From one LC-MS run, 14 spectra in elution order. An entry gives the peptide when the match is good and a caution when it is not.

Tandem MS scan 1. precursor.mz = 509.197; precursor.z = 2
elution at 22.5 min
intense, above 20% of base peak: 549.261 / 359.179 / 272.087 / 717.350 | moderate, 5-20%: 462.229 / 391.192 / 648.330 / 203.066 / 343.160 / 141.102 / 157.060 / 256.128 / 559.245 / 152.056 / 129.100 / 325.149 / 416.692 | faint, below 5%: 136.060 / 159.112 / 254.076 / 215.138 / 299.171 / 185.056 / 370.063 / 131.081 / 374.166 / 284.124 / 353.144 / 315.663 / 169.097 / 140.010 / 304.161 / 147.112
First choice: SDS[Phospho]VSASER
Chance of being right: 99%
Modified residues: phosphorylation on S3 | Protein match: 17S U2 SnRNP complex component HTATSF1 (HTATSF1, O43719)
Peak assignments:
ion	m/z
y2	304.161
y3	391.192
y4	462.229
y5	549.261
y6	648.330
b2	203.066
b3	370.063
y3-NH3	374.166
y6-H2O++	315.663
y7-H3PO4	717.350
y7-H3PO4++	359.179
y8-H3PO4++	416.692
b2-H2O	185.056
b3-H3PO4	272.087

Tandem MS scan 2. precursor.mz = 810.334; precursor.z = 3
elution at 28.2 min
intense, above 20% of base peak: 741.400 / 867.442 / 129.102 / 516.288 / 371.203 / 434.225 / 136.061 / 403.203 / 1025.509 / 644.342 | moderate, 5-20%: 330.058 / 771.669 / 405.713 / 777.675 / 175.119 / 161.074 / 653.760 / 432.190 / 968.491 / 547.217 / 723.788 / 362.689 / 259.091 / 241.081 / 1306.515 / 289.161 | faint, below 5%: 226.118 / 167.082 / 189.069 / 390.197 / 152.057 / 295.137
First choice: GMKDDKEEEEDGTGS[Phospho]PQLNNR
Chance of being right: 99%
Modified residues: phosphorylation on S15 | Protein match: Beta-arrestin-1 (ARRB1, P49407)
Peak assignments:
ion	m/z
y1	175.119
y2	289.161
y3	403.203
y4	516.288
y5	644.342
y6	741.400
y6++	371.203
b2	189.069
b4	432.190
b5	547.217
b11	1306.515
b11++	653.760
y6-NH3++	362.689
y7-H3PO4++	405.713
y8-H3PO4	867.442
y8-H3PO4++	434.225
y9-H3PO4	968.491
y10-H3PO4	1025.509
b13-H2O++	723.788
a2	161.074
precursor-H3PO4+++	777.675
int(PQ)	226.118
int(EE-H2O)	241.081
int(EE)	259.091

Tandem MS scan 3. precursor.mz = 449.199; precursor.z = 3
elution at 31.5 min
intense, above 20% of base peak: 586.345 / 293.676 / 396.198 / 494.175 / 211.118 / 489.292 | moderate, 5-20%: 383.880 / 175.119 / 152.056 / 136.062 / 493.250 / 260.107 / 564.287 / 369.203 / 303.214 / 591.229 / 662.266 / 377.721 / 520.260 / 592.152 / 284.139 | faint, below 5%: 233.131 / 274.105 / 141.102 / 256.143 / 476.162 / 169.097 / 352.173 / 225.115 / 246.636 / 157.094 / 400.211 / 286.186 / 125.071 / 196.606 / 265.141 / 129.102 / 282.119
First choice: S[Phospho]RTS[Phospho]PAPWKR
Chance of being right: 65%
Alternatives: SRT[Phospho]S[Phospho]PAPWKR [25%]; S[Phospho]RT[Phospho]SPAPWKR [10%]
Positional isomers that this scan does not fully resolve.
Protein match: Serine/arginine repetitive matrix protein 2 (SRRM2, Q9UQ35)
Peak assignments for the first candidate:
ion	m/z
y1	175.119
y2	303.214
y3	489.292
y4	586.345
y4++	293.676
y6++	377.721
b4	592.152
y2-NH3	286.186
y6-NH3++	369.203
b4-H3PO4	494.175
b5-H3PO4	591.229
b6-H3PO4	662.266
int(PA-CO)	141.102
int(PA)	169.097
int(PW-CO)	256.143
int(PW)	284.139

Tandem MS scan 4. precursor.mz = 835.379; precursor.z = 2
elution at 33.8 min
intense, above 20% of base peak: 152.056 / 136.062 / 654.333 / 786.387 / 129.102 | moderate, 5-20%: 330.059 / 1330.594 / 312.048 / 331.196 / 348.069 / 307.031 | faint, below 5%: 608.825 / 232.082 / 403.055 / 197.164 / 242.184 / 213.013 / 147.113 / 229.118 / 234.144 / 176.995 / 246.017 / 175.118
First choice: KIDAGTMAEPSAS[Phospho]PSK
Chance of being right: 65%
Alternatives: KIDAGTMAEPS[Phospho]ASPSK [20%]; KIDAGT[Phospho]MAEPSASPSK [5%]
Positional isomers that this scan does not fully resolve.
Protein match: Uncharacterized protein C9orf40 (C9orf40, Q8IXQ3)
Peak assignments for the first candidate:
ion	m/z
y1	147.113
y2	234.144
y3	331.196
b2	242.184
y1-H2O	129.102
y14-H3PO4	1330.594
precursor-H3PO4++	786.387

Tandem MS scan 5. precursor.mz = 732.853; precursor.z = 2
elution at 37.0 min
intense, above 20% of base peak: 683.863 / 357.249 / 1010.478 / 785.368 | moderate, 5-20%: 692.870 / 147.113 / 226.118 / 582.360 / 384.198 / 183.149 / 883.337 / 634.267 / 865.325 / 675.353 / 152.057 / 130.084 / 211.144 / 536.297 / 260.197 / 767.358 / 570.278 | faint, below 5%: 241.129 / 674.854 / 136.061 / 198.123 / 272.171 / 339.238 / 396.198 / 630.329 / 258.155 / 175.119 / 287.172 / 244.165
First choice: TRGS[Phospho]WSQPQPLK
Chance of being right: 90%
Alternatives: TRGSWS[Phospho]QPQPLK [5%]
Positional isomers that this scan does not fully resolve.
Modified residues: phosphorylation on S4 | Protein match: RAS protein activator like-3 (RASAL3, Q86YV0)
Peak assignments for the first candidate:
ion	m/z
y1	147.113
y2	260.197
y3	357.249
y5	582.360
b2	258.155
b7	883.337
y1-NH3	130.084
y3-H2O	339.238
b2-NH3	241.129
b4-H3PO4	384.198
b5-H3PO4	570.278
b7-H3PO4	785.368
b7-H2O	865.325
b9-H3PO4	1010.478
precursor-H3PO4++	683.863
int(PL-CO)	183.149
int(QP-CO)	198.123
int(PL)	211.144
int(QP)	226.118

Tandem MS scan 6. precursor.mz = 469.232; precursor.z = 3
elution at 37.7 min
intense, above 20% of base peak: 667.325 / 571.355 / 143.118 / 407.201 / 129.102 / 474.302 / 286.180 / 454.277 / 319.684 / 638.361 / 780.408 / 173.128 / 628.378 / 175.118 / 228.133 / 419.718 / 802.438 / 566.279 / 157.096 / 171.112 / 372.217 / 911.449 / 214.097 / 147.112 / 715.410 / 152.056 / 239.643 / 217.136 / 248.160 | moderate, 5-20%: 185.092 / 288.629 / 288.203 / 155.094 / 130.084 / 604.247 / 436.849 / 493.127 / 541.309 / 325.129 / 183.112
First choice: HTS[Phospho]VVSSGPSVLR
Chance of being right: 65%
Alternatives: HT[Phospho]SVVSSGPSVLR [35%]
Positional isomers that this scan does not fully resolve.
Protein match: Nuclear receptor corepressor 1 (NCOR1, O75376)
Peak assignments for the first candidate:
ion	m/z
y1	175.118
y2	288.203
y4	474.302
y5	571.355
y5++	286.180
y6	628.378
y7	715.410
y8	802.438
b5	604.247
b4-H3PO4	407.201

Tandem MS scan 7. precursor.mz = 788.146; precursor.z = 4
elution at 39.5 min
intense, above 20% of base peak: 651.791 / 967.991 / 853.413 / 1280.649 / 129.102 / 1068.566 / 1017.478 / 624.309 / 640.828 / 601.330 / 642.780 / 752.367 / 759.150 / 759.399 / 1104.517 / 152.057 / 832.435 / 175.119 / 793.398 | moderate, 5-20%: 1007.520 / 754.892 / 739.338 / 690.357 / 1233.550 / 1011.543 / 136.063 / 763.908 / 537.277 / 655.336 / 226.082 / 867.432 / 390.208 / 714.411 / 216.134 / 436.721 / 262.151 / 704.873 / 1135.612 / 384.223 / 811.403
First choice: QGRPSPTSPVKPSS[Phospho]PASKPDGPAELPLTDR
Chance of being right: 60%
Alternatives: QGRPSPTSPVKPS[Phospho]SPASKPDGPAELPLTDR [15%]; QGRPS[Phospho]PTSPVKPSSPASKPDGPAELPLTDR [5%]
Positional isomers that this scan does not fully resolve.
Protein match: Rap guanine nucleotide exchange factor 1 (RAPGEF1, Q13905)
Peak assignments for the first candidate:
ion	m/z
y1	175.119
y5	601.330
y6	714.411
y9	1011.543
y10	1068.566
y12	1280.649
y12++	640.828
y13++	704.873
y16++	832.435
b8	811.403
b10	1007.520
b11	1135.612
b8-H2O	793.398
int(PASK)	384.223

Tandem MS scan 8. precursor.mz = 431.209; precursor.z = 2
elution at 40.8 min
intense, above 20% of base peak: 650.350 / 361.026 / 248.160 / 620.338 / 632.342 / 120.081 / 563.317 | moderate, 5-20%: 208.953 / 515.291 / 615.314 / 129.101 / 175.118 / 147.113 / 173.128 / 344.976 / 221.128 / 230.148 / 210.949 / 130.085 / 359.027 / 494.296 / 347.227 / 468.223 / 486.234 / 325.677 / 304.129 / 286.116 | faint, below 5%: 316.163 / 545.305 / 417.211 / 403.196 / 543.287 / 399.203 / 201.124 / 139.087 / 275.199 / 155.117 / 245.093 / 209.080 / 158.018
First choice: LSS[Phospho]FVTK
Chance of being right: 95%
Alternatives: LS[Phospho]SFVTK [5%]
Positional isomers that this scan does not fully resolve.
Modified residues: phosphorylation on S3
Peak assignments for the first candidate:
ion	m/z
y1	147.113
y2	248.160
y3	347.227
y4	494.296
b2	201.124
y1-H2O	129.101
y1-NH3	130.085
y2-H2O	230.148
y5-H3PO4	563.317
y6-H3PO4	650.350
y6-H3PO4++	325.677
b4-H3PO4	417.211
a2	173.128
imm. F	120.081

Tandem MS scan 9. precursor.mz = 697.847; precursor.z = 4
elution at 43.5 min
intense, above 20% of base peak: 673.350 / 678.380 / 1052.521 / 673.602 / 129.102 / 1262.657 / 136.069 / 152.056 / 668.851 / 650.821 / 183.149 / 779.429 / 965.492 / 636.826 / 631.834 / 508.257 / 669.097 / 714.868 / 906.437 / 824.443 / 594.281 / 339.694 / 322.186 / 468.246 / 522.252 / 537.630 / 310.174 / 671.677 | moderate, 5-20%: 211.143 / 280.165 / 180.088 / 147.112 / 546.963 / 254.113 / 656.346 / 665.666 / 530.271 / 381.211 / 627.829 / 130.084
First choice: S[Phospho]PSGDRPAVGHSGLKPLSGETPLSAYK
Chance of being right: 90%
Alternatives: SPS[Phospho]GDRPAVGHSGLKPLSGETPLSAYK [10%]
Positional isomers that this scan does not fully resolve.
Modified residues: phosphorylation on S1 | Protein match: Zinc finger CCCH domain-containing protein 3 (ZC3H3, Q8IXZ2)
Peak assignments for the first candidate:
ion	m/z
y1	147.112
y2	310.174
y3	381.211
y4	468.246
y6	678.380
y6++	339.694
y7	779.429
y9	965.492
y10	1052.521
y12	1262.657
y12++	631.834
y16++	824.443
y1-H2O	129.102
b3-H3PO4	254.113
b10-H3PO4	906.437
b11-H3PO4++	522.252
b13-H3PO4++	594.281
b14-H3PO4++	650.821
b15-H3PO4++	714.868
precursor-H3PO4++++	673.350
int(PL-CO)	183.149
int(PL)	211.143
precursor-H3PO4++++ isotope	673.602

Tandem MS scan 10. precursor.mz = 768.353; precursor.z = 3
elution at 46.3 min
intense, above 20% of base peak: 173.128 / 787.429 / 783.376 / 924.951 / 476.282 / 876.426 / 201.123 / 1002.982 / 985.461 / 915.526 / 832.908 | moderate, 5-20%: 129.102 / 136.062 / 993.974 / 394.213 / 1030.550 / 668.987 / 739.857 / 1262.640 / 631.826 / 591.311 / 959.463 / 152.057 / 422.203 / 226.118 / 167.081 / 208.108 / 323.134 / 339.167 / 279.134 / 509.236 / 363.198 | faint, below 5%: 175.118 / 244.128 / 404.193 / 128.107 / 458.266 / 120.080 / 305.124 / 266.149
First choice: SISS[Phospho]PSVSSETMDKPVDLSTR
Chance of being right: 95%
Modified residues: phosphorylation on S4 | Protein match: E3 SUMO-protein ligase RanBP2 (RANBP2, P49792)
Peak assignments:
ion	m/z
y1	175.118
y3	363.198
y4	476.282
y5	591.311
y7	787.429
y8	915.526
y8++	458.266
y9	1030.550
y11	1262.640
y11++	631.826
y13++	739.857
y14++	783.376
y15++	832.908
y16++	876.426
y17++	924.951
b2	201.123
y18-H3PO4++	959.463
y19-H3PO4++	1002.982
a2	173.128
int(DK)	244.128

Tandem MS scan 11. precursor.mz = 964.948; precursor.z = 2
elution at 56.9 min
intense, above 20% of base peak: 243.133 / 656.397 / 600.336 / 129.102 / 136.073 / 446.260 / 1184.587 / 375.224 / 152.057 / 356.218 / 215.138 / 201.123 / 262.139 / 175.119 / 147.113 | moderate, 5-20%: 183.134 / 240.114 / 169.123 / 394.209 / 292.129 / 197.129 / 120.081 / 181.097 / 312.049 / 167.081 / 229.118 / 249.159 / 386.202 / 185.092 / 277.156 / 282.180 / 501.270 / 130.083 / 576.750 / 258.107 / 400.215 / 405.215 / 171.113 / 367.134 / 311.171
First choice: LEIYQSS[Phospho]QDEPIALDK
Chance of being right: 65%
Alternatives: LEIYQS[Phospho]SQDEPIALDK [30%]
Positional isomers that this scan does not fully resolve.
Protein match: Nucleolar protein 4-like (NOL4L, Q96MY1)
Peak assignments for the first candidate:
ion	m/z
y1	147.113
y2	262.139
y3	375.224
y4	446.260
y6	656.397
b2	243.133
b3	356.218
y1-H2O	129.102
y11-H3PO4	1184.587
b4-H2O	501.270
a2	215.138
int(LD-CO)	201.123
int(LD)	229.118
int(IY-CO)	249.159
int(IY)	277.156
int(PIA)	282.180
int(YQ)	292.129
int(IYQ)	405.215
imm. Y	136.073

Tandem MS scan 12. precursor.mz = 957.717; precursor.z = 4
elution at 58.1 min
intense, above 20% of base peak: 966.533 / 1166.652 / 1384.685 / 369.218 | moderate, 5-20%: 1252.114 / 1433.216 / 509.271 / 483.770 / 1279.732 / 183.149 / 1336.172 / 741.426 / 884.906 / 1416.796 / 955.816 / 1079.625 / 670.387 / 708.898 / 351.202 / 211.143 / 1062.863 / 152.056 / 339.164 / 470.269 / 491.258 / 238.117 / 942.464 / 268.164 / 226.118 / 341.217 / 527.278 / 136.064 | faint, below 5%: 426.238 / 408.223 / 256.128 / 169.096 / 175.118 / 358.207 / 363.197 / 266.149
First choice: GTPLGTPATS[Phospho]PPPAPLC[Carbamidomethyl]HSDDYVHISLPQATVTPPR
Chance of being right: 70%
Alternatives: GTPLGTPAT[Phospho]SPPPAPLC[Carbamidomethyl]HSDDYVHISLPQATVTPPR [10%]
Positional isomers that this scan does not fully resolve.
Peak assignments for the first candidate:
ion	m/z
y1	175.118
y4	470.269
y6	670.387
y7	741.426
y9	966.533
y9++	483.770
y10	1079.625
y11	1166.652
y12	1279.732
y13	1416.796
y13++	708.898
y22++	1252.114
y24++	1336.172
y25++	1384.685
y26++	1433.216
y26+++	955.816
b3	256.128
b4	369.218
b5	426.238
b6	527.278
b3-H2O	238.117
b4-H2O	351.202
b5-H2O	408.223
b6-H2O	509.271
a4	341.217
int(PA)	169.096
int(PL-CO)	183.149
int(PL)	211.143
int(PQ)	226.118
int(PPA)	266.149
int(PLG)	268.164

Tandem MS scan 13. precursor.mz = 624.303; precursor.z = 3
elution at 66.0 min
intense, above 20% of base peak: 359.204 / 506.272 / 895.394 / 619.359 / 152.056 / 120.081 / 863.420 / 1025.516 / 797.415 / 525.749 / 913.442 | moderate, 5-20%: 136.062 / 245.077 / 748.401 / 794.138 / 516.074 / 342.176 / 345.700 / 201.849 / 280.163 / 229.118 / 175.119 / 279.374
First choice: RLS[Phospho]TIDELDELFPSR
Chance of being right: 65%
Alternatives: RLST[Phospho]IDELDELFPSR [35%]
Positional isomers that this scan does not fully resolve.
Protein match: SLIT and NTRK-like protein 4 (SLITRK4, Q8IW52)
Peak assignments for the first candidate:
ion	m/z
y1	175.119
y3	359.204
y4	506.272
y5	619.359
y6	748.401
y7	863.420
b7	895.394
y3-NH3	342.176
b7-H3PO4	797.415
b9-H3PO4	1025.516
int(ID)	229.118
int(DE)	245.077
imm. F	120.081

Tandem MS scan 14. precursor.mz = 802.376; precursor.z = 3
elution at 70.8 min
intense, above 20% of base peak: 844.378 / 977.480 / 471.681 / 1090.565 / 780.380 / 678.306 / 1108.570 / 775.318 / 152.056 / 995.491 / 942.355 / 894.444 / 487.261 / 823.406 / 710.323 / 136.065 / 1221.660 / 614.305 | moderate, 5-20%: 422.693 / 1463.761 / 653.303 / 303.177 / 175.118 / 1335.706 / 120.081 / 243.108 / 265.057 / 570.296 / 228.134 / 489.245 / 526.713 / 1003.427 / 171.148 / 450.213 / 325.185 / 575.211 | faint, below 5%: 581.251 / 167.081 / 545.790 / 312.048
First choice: [Gln->pyro-Glu]-QGAIYHGLATLLNQPS[Phospho]PMM[Oxidation]QR
Chance of being right: 90%
Alternatives: [Gln->pyro-Glu]-QGAIYHGLATLLNQPS[Phospho]PM[Oxidation]MQR [10%]
Positional isomers that this scan does not fully resolve.
Modified residues: cyclisation to pyroglutamate on the N-terminus, phosphorylation on S16 and oxidation on M19 | Protein match: Afadin (AFDN, P55196)
Peak assignments for the first candidate:
ion	m/z
y1	175.118
y2	303.177
y3	450.213
y4	581.251
y5	678.306
y7	942.355
y7++	471.681
b6	653.303
b7	710.323
b8	823.406
b9	894.444
b10	995.491
b11	1108.570
b12	1221.660
b13	1335.706
b14	1463.761
y5-CH4SO	614.305
y7-H3PO4	844.378
y7-H3PO4++	422.693
b10-H2O	977.480
b10-H2O++	489.245
b11-H2O	1090.565
b11-H2O++	545.790
int(LN)	228.134
int(NQ)	243.108
int(PS[Phospho])	265.057

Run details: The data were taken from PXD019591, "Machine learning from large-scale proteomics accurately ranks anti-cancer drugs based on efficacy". Sample organism: Homo sapiens. Sample conditions: material: cancer cell line. The enzyme used for digestion was trypsin. The data come from Q Exactive Plus.